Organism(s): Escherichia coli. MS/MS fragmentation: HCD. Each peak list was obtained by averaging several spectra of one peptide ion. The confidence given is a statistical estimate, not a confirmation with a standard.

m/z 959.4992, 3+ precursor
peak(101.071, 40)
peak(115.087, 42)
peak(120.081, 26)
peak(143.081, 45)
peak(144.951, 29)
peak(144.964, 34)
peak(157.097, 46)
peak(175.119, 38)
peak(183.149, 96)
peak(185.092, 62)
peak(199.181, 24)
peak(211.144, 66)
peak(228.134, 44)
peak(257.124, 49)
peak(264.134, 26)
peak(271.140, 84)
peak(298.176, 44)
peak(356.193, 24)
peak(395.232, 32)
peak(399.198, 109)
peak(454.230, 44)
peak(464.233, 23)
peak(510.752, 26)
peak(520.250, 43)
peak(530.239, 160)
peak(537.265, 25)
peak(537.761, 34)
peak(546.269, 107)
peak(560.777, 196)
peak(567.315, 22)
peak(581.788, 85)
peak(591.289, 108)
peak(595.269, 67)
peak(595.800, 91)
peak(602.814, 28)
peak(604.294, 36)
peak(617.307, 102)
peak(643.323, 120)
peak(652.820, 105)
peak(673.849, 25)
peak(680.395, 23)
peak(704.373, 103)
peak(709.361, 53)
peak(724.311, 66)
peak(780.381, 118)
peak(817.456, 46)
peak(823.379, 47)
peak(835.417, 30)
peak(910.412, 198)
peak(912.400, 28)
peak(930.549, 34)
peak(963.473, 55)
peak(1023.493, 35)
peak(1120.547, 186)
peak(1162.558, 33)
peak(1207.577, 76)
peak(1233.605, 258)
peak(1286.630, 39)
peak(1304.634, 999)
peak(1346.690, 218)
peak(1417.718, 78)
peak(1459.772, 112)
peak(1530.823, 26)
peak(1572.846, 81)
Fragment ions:
y_1	175.119
y_4	464.233
y_5	595.269
y_6	724.311
y_7	823.379
y_8	910.412
y_9	1023.493
y_10	1120.547
y_10 2+	560.777
y_11	1207.577
y_11 2+	604.294
y_12	1304.634
y_12 2+	652.820
y_13	1417.718
y_13 2+	709.361
b_1	143.081
b_2	271.140
b_3	399.198
b_4	530.239
b_5	643.323
b_6	780.381
b_10	1162.558
b_10 2+	581.788
b_11	1233.605
b_11 2+	617.307
b_12	1346.690
b_12 2+	673.849
b_13	1459.772
b_14	1572.846
y_12-H2O	1286.630
a_1	115.087
int. GV	157.097
int. LP-CO	183.149
int. PS	185.092
int. LP	211.144
int. QQ	257.124
int. LPS	298.176
int. LPSP	395.232
int. PGVEA	454.230
int. PGVEAL	567.315
immonium Q	101.071
Proposed peptide: (carb)-VQQMIHPGVEALLLPSPISVEMSAMR
Estimated confidence: firm
Also possible: none close
Mods: carbamylation on the N-terminus | Chemical formula: C125H210N34O37S3 | Intensity explained: 81% | From protein: Phenylalanine--tRNA ligase beta subunit (pheT, P07395) | Location: 520-545 | Species: Escherichia coli | Residues the ladder does not order: P7-E10, S23-M25